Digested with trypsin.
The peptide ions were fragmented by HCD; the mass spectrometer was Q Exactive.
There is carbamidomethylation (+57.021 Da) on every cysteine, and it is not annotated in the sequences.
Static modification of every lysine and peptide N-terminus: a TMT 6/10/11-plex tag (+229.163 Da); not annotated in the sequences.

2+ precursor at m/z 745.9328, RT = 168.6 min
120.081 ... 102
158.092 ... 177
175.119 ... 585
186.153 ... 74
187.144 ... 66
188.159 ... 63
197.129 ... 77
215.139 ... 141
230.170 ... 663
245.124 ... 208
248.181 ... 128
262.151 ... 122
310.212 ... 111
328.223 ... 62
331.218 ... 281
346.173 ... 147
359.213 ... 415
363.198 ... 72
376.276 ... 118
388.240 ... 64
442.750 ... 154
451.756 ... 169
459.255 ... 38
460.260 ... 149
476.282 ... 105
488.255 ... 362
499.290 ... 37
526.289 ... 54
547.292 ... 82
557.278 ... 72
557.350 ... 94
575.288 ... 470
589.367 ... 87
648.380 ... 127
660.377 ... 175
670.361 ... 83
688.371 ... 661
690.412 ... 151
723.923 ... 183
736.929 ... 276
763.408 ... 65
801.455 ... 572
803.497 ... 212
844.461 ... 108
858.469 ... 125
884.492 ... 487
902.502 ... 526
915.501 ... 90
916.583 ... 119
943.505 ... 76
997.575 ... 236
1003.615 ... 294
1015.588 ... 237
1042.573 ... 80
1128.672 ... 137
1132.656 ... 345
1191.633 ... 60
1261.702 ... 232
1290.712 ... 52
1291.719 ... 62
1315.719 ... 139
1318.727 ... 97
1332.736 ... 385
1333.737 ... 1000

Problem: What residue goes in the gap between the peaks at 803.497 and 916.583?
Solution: The residue matching the gap of 113.086 is leucine or isoleucine (L/I), residue mass 113.084.

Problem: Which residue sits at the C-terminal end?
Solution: R (arginine).

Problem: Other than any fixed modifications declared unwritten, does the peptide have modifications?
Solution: No modification to report.

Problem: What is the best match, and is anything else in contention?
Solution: EESILTLLTSR (prob. 0.99)

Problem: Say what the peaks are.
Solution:
y1-NH3: 158.092
y1: 175.119
LT-CO internal: 187.144
LT-H2O internal: 197.129
LT internal: 215.139
intact tag: 230.170
y2-NH3: 245.124
y2: 262.151
ILT-H2O internal: 310.212
ILT internal: 328.223
a1: 331.218
y3-NH3: 346.173
b1: 359.213
y3: 363.198
y4-NH3: 459.255
a2: 460.260
y4: 476.282
b2: 488.255
a3: 547.292
b3-H2O: 557.278
b3: 575.288
y5: 589.367
a4: 660.377
b4-H2O: 670.361
b4: 688.371
y6: 690.412
parent-H2O^2: 736.929
b5: 801.455
y7: 803.497
b6-H2O: 884.492
b6: 902.502
y8: 916.583
b7-H2O: 997.575
y9: 1003.615
b7: 1015.588
b8: 1128.672
y10: 1132.656

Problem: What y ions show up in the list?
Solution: y1, y2, y3, y4, y5, y6, y7, y8, y9 and y10.

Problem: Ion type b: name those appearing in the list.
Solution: b1, b2, b3, b4, b5, b6, b7 and b8.

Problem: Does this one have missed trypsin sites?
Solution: The peptide contains none.